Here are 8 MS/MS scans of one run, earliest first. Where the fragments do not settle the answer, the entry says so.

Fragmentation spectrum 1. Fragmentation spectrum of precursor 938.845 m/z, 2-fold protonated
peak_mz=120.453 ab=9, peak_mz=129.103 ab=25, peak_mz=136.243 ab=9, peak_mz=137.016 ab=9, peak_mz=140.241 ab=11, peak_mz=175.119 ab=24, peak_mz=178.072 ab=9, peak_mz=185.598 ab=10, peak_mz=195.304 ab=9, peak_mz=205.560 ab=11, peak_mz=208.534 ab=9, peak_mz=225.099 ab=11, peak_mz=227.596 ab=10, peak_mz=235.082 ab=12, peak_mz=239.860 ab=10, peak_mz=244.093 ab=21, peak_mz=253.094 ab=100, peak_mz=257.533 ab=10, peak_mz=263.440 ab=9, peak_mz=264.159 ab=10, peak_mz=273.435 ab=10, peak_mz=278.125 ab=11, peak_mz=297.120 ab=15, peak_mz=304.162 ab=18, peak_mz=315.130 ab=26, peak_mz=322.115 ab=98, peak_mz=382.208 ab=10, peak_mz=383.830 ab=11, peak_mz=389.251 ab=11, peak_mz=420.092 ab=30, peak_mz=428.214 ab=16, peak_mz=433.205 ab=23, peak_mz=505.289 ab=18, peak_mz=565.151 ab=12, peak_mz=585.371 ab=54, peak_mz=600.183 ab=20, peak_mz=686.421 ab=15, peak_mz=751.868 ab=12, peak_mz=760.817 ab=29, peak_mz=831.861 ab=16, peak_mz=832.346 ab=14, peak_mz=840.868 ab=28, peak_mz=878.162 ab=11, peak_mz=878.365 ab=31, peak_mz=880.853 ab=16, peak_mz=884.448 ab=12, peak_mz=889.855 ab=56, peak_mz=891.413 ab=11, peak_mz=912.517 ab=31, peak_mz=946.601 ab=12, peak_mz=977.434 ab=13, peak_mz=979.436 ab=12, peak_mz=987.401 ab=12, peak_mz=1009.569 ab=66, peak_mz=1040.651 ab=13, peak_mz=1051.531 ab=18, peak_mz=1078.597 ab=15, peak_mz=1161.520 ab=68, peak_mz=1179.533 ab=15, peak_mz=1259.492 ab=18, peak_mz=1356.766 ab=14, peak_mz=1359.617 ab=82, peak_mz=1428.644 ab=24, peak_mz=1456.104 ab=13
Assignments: 175.119 -> y1 +R, 304.162 -> y2 +E, 433.205 -> y3 +E, 1259.492 -> y10, 253.094 -> b2 +DH, 420.092 -> b3 +S[+79.9663], 878.365 -> y7-98, 977.434 -> y8-98, 1161.520 -> y10-98, 1359.617 -> y12-98, 832.346 -> y14-98^2, 235.082 -> b2-18, 322.115 -> b3-98, 600.183 -> b5-18, 225.099 -> a2, 889.855 -> prec-98^2
Proposed peptide: DHS[+79.9663]PTPSVFNS[+79.9663]DEER
Match probability: 0.99
Mods: phosphorylation on S3 and phosphorylation on S11
Formula: C71H107N21O35P2
Explained intensity: 45%

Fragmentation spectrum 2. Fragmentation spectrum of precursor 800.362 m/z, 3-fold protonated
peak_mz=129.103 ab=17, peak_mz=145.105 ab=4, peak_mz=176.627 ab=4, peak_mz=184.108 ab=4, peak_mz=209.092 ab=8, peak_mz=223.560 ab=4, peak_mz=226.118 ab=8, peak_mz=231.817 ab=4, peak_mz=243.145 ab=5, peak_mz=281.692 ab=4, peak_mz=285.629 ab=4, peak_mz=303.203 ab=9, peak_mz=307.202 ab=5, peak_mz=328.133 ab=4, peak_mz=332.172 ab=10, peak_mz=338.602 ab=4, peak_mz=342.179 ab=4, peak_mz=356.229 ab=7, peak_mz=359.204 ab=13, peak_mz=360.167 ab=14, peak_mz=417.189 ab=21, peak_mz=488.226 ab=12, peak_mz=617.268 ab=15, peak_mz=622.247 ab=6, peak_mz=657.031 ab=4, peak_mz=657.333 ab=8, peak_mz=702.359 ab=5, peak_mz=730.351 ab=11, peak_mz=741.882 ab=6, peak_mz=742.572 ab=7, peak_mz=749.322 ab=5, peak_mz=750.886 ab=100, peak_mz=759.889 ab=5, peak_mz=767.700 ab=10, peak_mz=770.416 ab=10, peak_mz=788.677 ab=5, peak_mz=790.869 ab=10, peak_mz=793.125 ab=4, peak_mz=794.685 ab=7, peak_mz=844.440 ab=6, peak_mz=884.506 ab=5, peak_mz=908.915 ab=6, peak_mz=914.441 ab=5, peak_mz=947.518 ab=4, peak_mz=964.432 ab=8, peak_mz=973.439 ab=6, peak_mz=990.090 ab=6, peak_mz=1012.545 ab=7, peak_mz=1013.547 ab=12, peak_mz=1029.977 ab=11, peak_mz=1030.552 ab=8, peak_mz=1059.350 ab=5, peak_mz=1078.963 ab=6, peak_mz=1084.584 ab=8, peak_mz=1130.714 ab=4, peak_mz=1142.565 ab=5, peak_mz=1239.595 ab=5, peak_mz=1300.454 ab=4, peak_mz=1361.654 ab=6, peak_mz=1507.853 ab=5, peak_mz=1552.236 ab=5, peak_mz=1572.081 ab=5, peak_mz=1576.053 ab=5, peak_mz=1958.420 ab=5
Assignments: 303.203 -> y3 +GVK, 1030.552 -> y9, 1361.654 -> y12 +DSE, 1078.963 -> y19^2, 243.145 -> b2 +NK, 356.229 -> b3 +L, 129.103 -> y1-18, 770.416 -> y7-18, 1012.545 -> y9-18, 1142.565 -> y10-17, 908.915 -> y17-98^2, 973.439 -> y18-98^2, 1029.977 -> y19-98^2, 226.118 -> b2-17, 767.700 -> prec-98^3, 794.685 -> prec-17^3
Proposed peptide: NKLEGDS[+79.9663]DVDSELEDRVDGVK
Match probability: 0.85
Close rivals: none of these (prob. 0.15)
Mods: phosphorylation on S7
Formula: C94H156N27O44P
Explained intensity: 24%
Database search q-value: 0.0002

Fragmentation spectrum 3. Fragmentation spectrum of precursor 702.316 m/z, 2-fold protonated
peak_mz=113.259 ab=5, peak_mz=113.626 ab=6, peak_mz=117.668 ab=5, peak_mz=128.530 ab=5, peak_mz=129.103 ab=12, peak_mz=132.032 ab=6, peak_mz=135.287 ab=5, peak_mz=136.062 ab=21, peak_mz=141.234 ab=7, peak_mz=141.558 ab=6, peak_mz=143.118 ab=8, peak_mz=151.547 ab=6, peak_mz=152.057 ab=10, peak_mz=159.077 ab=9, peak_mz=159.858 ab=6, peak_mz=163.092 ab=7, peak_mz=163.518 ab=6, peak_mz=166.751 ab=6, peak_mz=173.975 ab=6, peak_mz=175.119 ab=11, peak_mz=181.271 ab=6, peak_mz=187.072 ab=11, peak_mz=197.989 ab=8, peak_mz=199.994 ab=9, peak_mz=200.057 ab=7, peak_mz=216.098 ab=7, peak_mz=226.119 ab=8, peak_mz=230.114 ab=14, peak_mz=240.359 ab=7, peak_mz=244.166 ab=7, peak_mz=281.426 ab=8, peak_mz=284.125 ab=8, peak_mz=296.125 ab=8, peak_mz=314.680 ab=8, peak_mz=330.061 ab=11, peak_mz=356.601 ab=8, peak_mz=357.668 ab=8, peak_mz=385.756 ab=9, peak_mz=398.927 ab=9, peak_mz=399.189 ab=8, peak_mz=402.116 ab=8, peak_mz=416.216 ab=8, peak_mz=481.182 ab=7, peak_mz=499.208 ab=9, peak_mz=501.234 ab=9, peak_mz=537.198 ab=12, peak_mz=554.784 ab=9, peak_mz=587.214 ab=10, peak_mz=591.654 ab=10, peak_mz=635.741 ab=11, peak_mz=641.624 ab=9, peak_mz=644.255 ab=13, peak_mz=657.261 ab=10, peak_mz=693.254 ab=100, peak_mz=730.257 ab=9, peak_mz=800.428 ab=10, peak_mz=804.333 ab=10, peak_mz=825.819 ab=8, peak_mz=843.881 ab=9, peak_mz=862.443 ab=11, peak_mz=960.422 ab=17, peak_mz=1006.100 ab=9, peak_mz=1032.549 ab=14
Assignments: 657.261 -> y5, 804.333 -> y6 +F, 960.422 -> y8 +GV, 501.234 -> b6, 129.103 -> y1-18, 862.443 -> y8-98, 1032.549 -> y10-98
Proposed peptide: SGEGLGVFQQSS[+79.9663]K
Match probability: 0.60
Close rivals: SGEGLGVFQQS[+79.9663]SK (prob. 0.30)
Localization is not certain.

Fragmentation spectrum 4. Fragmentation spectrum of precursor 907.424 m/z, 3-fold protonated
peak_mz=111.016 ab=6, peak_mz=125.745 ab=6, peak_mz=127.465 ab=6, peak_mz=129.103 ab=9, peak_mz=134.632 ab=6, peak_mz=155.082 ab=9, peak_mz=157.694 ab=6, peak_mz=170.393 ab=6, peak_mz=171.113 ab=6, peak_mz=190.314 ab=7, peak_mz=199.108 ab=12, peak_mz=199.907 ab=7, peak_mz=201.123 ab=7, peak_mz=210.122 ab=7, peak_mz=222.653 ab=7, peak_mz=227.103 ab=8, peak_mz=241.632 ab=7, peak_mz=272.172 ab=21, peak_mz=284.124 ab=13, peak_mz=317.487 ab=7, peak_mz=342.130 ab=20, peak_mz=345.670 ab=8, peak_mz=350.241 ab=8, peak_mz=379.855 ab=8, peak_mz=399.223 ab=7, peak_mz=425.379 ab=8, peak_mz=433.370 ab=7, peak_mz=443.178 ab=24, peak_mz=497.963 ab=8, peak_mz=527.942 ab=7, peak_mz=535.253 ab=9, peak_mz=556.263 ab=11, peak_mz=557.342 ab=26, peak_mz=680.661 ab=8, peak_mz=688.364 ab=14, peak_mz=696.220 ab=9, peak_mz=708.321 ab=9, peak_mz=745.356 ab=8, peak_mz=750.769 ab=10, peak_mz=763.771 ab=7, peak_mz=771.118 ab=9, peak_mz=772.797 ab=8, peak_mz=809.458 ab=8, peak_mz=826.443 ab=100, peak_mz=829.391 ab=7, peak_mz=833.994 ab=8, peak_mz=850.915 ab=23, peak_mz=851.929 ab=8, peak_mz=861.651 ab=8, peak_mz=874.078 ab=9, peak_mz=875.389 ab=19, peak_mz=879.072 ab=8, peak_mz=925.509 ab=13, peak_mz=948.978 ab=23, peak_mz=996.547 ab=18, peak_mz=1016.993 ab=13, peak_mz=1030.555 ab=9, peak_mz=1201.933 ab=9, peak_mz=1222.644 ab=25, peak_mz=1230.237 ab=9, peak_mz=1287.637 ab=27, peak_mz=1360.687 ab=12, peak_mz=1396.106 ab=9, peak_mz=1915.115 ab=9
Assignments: 688.364 -> y6, 1030.555 -> y9 +LQT, 1287.637 -> y11 +PC[+57.0215], 851.929 -> y15^2, 948.978 -> y17^2 +PP, 199.108 -> b2 +TP, 443.178 -> b4 +ED, 556.263 -> b5 +I, 171.113 -> a2
Proposed peptide: TPEDIST[+79.9663]PPEGTKPC[+57.0215]LQTPVTSER
Match probability: 0.70
Close rivals: TPEDIS[+79.9663]TPPEGTKPC[+57.0215]LQTPVTSER (prob. 0.20)
Localization is not certain.

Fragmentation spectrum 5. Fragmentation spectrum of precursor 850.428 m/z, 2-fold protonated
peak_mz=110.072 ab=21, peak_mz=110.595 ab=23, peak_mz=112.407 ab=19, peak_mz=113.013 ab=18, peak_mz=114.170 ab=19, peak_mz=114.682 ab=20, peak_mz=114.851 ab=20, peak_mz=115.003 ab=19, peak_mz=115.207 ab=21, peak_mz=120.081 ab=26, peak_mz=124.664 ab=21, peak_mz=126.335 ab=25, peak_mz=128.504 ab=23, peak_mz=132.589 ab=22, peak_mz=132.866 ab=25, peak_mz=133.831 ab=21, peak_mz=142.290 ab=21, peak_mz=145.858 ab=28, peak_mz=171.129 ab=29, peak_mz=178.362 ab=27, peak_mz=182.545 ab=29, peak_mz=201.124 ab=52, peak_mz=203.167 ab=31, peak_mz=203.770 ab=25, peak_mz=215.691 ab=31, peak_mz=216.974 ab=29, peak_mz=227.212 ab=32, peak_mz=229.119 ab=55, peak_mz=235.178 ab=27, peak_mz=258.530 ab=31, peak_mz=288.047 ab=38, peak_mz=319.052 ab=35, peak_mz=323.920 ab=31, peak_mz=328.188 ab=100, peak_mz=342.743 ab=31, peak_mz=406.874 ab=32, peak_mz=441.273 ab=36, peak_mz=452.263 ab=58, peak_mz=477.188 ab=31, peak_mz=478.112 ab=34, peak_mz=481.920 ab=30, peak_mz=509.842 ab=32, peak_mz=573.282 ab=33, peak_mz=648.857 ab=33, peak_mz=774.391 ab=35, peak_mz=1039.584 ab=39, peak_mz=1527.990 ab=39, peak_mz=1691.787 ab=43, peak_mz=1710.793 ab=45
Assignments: 452.263 -> y4, 229.119 -> b2 +DL, 328.188 -> b3 +V, 441.273 -> b4 +L, 201.124 -> a2, 110.072 -> immonium H
Proposed peptide: DLVLANLAS[+79.9663]PSSPAHK
Match probability: 0.50
Close rivals: DLVLANLASPSS[+79.9663]PAHK (prob. 0.35); DLVLANLASPS[+79.9663]SPAHK (prob. 0.05)
Localization is not certain.

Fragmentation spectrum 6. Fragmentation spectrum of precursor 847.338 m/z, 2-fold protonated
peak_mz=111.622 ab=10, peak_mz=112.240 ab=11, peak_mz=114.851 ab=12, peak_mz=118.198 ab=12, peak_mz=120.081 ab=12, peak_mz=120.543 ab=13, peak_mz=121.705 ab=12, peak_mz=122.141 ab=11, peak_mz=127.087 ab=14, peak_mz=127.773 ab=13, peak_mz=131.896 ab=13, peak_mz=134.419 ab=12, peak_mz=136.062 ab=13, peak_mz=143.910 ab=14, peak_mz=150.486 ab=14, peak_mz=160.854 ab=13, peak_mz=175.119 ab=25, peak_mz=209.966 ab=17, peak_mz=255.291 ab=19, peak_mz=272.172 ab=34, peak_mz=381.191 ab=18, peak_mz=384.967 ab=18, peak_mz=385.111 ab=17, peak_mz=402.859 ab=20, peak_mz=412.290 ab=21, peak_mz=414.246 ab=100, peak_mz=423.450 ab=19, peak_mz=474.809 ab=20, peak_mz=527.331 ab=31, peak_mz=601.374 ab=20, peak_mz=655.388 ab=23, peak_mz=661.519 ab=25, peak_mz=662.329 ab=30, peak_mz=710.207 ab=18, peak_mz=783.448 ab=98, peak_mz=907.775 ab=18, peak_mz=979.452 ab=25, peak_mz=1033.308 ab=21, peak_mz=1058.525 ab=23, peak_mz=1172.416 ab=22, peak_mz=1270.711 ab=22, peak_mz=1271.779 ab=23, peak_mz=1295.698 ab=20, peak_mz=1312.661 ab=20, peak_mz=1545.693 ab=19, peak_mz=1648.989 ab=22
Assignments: 175.119 -> y1 +R, 414.246 -> y4 +PAA, 527.331 -> y5 +L, 655.388 -> y6 +Q, 783.448 -> y8 +GA
Proposed peptide: S[+79.9663]SSC[+57.0215]ES[+79.9663]LGAQLPAAR
Match probability: 0.25
Close rivals: SS[+79.9663]SC[+57.0215]ES[+79.9663]LGAQLPAAR (prob. 0.20); SSS[+79.9663]C[+57.0215]ES[+79.9663]LGAQLPAAR (prob. 0.20); S[+79.9663]SS[+79.9663]C[+57.0215]ESLGAQLPAAR (prob. 0.10); none of these (prob. 0.25)
Localization is not certain.

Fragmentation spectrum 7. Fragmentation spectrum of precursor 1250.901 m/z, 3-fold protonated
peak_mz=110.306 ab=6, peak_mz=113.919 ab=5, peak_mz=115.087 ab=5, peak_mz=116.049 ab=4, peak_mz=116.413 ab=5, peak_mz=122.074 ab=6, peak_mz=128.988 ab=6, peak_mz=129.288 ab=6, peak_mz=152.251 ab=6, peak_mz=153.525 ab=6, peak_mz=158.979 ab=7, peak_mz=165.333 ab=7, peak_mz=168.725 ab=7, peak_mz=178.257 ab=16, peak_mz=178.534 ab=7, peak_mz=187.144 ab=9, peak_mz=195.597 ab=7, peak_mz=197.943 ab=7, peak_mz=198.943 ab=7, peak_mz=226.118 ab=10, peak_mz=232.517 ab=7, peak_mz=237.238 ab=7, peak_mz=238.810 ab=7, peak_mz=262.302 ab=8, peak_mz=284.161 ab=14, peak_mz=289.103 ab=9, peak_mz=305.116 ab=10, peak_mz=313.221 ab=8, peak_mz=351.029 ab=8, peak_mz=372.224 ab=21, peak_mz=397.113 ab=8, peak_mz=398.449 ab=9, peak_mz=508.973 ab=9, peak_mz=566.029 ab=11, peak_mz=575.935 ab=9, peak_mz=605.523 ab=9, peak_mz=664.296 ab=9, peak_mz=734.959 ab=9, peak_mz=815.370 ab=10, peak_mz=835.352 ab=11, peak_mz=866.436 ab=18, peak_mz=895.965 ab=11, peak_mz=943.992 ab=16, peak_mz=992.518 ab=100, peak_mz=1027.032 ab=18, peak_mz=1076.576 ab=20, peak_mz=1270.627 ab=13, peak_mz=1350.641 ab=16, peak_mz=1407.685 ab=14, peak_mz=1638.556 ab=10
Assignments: 866.436 -> y7, 1076.576 -> y9 +PI, 943.992 -> y16^2, 992.518 -> y17^2 +P, 1027.032 -> y18-98^2, 1270.627 -> y22-98^2, 1350.641 -> y23-98^2, 284.161 -> b3-98, 187.144 -> a2
Proposed peptide: ITS[+79.9663]VSTGNLC[+57.0215]TEEQS[+79.9663]PPPRPEAYPIPTQTYTR
Match probability: 0.35
Close rivals: ITSVS[+79.9663]TGNLC[+57.0215]TEEQS[+79.9663]PPPRPEAYPIPTQTYTR (prob. 0.25); ITSVST[+79.9663]GNLC[+57.0215]TEEQS[+79.9663]PPPRPEAYPIPTQTYTR (prob. 0.15); IT[+79.9663]SVSTGNLC[+57.0215]TEEQS[+79.9663]PPPRPEAYPIPTQTYTR (prob. 0.15)
Localization is not certain.

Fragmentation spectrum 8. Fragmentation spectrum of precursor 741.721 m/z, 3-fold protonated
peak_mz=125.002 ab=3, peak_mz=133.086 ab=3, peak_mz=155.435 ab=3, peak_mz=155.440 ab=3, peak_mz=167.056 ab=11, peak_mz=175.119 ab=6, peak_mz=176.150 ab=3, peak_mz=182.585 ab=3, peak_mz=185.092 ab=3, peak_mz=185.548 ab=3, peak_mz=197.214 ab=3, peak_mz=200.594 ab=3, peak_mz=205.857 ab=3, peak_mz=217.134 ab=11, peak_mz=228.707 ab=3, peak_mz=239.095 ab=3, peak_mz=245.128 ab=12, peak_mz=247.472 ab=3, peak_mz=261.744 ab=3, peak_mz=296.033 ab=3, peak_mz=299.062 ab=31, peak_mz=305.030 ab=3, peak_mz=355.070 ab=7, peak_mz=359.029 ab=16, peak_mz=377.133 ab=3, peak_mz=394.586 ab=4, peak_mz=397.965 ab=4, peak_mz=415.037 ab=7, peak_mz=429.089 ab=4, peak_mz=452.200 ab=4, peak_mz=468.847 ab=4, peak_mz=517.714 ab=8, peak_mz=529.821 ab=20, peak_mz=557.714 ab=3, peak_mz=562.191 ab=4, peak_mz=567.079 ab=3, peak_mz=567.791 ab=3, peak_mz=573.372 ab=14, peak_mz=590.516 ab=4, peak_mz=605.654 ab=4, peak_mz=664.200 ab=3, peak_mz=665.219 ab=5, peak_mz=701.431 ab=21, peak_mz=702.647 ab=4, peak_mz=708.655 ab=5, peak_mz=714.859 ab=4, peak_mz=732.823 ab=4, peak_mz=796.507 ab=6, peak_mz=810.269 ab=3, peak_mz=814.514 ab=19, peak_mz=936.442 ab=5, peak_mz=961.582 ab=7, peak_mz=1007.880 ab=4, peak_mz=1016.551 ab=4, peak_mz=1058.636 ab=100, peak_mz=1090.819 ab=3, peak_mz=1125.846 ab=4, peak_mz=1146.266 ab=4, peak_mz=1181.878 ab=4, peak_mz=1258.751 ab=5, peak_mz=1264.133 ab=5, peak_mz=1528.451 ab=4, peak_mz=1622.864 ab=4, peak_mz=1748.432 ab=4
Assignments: 175.119 -> y1 +R, 573.372 -> y5, 701.431 -> y6 +Q, 814.514 -> y7 +L, 961.582 -> y8 +F, 1058.636 -> y9 +P, 529.821 -> y9^2, 1258.751 -> y11 +SL, 796.507 -> y7-18, 665.219 -> b5-17, 517.714 -> b9-18^2, 185.092 -> internal PS, 217.134 -> internal PF-28, 245.128 -> internal PF
Proposed peptide: QKS[+79.9663]EEPSVSLPFLQTALLR
Match probability: 0.80
Close rivals: QKSEEPS[+79.9663]VSLPFLQTALLR (prob. 0.10)
Localization is not certain.

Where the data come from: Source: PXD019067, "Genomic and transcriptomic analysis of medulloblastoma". Species: Mus musculus. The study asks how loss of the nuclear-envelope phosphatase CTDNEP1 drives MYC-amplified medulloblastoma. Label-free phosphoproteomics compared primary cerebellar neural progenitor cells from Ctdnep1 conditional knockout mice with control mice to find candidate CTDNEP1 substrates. Primary cerebellar neural progenitor cells, trypsin digestion, phosphopeptide analysis; nano-LC (EASY-nLC 1200, PepMap C18, 260 min gradient) on Orbitrap Fusion Lumos, data-dependent HCD MS/MS, label-free; PEAKS Studio 8.5. Sample conditions: material: cerebellar neural progenitor cells (primary culture); extract: phosphopeptides. Enzyme used for proteolysis: trypsin.